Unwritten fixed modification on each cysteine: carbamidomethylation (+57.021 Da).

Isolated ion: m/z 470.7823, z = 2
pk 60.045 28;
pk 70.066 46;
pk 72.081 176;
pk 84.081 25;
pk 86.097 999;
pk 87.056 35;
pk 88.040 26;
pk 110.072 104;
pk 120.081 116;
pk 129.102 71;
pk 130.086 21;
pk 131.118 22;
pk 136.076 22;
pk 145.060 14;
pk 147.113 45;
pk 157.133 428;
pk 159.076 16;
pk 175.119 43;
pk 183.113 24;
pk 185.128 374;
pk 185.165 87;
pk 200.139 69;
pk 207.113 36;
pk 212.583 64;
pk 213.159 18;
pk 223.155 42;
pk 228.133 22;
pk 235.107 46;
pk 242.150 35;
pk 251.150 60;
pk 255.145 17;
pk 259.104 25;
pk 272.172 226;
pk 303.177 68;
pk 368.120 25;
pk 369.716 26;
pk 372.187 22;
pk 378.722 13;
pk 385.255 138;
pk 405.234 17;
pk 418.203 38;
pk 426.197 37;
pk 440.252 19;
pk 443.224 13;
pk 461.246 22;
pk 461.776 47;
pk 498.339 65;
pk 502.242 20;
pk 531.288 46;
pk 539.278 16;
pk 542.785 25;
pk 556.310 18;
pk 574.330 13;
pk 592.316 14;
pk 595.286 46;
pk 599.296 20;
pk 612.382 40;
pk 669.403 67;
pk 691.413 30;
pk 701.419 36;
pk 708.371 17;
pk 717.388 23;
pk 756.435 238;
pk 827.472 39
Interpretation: LASGNLIPR (99%)
Molecular formula: C41H73N13O12; Monoisotopic mass: 939.5502 Da; Error: -0.1 ppm; Explained intensity: 66%; Bond coverage: 7 of 8; Organism: Cryptococcus neoformans; Neutral mass: 939.550 Da; Order not shown by the fragments: S3-G4
Fragment matches: 86.097 (immonium L/I), 157.133 (a2), 185.128 (b2), 756.435 (y7), 272.172 (y2), 385.255 (y3), 200.139 (internal-NL-CO), 498.339 (y4), 461.776 (precursor-H2O++), 70.066 (immonium P), 175.119 (y1), 612.382 (y5), 827.472 (y8), 426.197 (b5-NH3), 87.056 (immonium N), 60.045 (immonium S), 369.716 (y7-H2O++), 259.104 (internal-SGN), 228.133 (internal-NL), 372.187 (internal-SGNL), 556.310 (b6), 405.234 (y8-H2O++), 255.145 (y2-NH3), 539.278 (b6-NH3), 159.076 (internal-AS), 145.060 (internal-SG), 443.224 (b5), 378.722 (y7++)

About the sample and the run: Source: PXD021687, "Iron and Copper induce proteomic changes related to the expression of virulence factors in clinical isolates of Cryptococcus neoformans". Organism of origin: Cryptococcus neoformans VNI. Experimental condition: strain: clinical isolate 2807 (VNI); material: cytoplasmic protein extract of yeast cells; medium: minimal medium. The protein sample was treated with trypsin for digestion. Recorded on Q Exactive HF.